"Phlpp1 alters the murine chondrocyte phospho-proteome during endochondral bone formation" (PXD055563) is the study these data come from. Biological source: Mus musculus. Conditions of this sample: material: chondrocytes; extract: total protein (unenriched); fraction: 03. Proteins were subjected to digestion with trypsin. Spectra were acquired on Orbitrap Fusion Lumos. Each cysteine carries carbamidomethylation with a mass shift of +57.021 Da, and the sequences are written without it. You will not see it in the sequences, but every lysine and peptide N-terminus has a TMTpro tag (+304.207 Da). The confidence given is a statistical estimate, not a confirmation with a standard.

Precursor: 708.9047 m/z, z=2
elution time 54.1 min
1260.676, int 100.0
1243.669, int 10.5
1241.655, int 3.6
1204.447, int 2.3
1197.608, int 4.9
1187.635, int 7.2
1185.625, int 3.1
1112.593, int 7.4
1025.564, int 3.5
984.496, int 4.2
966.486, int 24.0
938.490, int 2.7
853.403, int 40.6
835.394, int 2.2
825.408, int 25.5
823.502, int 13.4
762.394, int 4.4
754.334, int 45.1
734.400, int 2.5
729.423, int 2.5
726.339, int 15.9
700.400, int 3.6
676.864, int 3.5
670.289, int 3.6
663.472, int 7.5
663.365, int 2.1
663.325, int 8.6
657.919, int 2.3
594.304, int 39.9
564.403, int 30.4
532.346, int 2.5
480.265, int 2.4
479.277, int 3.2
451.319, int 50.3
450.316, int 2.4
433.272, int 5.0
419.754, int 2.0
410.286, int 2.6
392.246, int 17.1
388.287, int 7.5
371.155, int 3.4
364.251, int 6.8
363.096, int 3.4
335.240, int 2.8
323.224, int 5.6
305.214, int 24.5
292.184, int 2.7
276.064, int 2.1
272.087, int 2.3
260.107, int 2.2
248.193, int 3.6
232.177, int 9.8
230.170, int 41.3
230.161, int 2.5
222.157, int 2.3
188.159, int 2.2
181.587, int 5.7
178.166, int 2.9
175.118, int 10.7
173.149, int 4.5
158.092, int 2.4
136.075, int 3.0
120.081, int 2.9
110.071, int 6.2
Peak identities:
mz,ion
260.107,CV internal
276.064,DC internal
305.214,cleaved tag
363.096,SDC internal
364.251,a1
392.246,b1
451.319,y1
479.277,b2
564.403,y2
594.304,b3
663.472,y3
726.339,a4
754.334,b4
823.502,y4
825.408,a5
835.394,b5-H2O
853.403,b5
938.490,a6
966.486,b6
1025.564,y6
What it could be:
  SSDCVIK (85%)
  SSDCVLK (15%)
Molecular formula: C48[13C]14H107N11[15N]4O19S
Calculated monoisotopic mass: 1415.7939 Da
Error: +0.6 ppm
Explained intensity: 53%
Bond coverage: 6 of 6
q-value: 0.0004
Order not shown by the fragments: none